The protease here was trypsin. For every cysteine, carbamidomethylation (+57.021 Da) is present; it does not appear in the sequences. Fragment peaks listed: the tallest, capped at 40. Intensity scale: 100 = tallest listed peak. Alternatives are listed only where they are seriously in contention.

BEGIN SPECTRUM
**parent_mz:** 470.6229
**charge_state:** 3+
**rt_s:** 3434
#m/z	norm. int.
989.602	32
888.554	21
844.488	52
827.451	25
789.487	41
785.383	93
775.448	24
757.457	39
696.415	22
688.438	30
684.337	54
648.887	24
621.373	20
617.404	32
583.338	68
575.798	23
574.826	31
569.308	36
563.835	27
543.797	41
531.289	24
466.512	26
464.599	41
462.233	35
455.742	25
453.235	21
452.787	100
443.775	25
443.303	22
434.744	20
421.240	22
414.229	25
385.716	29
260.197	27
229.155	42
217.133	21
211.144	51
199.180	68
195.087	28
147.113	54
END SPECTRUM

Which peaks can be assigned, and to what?
147.113: y1
199.180: a2
260.197: y2
563.835: y10^2
583.338: y11-H2O^2
617.404: y5
621.373: b6
648.887: y12^2
688.438: y6
775.448: b8-H2O
789.487: y7
888.554: y8
989.602: y9

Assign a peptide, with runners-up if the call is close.
LLGHTVTAFPLLK
Conf.: very high, 99%